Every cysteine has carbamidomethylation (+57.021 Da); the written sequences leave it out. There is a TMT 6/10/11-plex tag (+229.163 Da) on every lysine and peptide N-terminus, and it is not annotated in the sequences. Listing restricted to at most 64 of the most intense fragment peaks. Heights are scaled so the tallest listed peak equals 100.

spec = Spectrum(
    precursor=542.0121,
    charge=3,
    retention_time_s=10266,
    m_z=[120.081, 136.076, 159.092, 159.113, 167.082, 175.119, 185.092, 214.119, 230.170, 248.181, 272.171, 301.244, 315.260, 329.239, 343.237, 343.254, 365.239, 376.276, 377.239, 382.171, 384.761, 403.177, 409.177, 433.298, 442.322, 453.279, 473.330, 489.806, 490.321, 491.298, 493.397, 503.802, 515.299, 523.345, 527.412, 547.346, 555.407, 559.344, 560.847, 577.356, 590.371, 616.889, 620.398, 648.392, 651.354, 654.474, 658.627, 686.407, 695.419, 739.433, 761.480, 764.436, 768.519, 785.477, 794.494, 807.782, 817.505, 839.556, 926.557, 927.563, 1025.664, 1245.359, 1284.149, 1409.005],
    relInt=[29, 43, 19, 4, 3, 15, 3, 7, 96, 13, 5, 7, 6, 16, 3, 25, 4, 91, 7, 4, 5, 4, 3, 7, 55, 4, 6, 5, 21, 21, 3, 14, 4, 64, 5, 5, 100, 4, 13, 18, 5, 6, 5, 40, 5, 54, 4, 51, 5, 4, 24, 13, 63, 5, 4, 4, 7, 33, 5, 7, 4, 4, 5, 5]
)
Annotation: y1 +K at 376.276, y2 +F at 523.345, y3 +Y at 686.407, y4 +V at 785.477, b1 +L at 343.254, b2 +V at 442.322, b3 +L at 555.407, b4 +V at 654.474, b5 +N at 768.519, b6 +A at 839.556, a1 at 315.260, a3 at 527.412, VN internal at 214.119, immonium F at 120.081, immonium Y at 136.076, whole tag at 230.170
Suggested sequence: LVLVNAVYFK
Estimated confidence: high
Not ruled out: none
Monoisotopic mass: 1623.0165 Da
Matched intensity: 65%
Backbone bonds with an ion: 9 of 9
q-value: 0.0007
Neutral mass: 1623.014 Da
Order taken from the database: none

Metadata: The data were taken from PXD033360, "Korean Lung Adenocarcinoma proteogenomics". The biological material was derived from Homo sapiens. Experimental condition: material: lung tissue; clinical group: never-smoker lung adenocarcinoma without EGFR or ALK alteration; extract: tryptic peptides, high-pH reversed-phase fraction, global proteome; fraction: 13. Proteolysis: trypsin. Fragmentation by HCD; spectra measured on Q Exactive.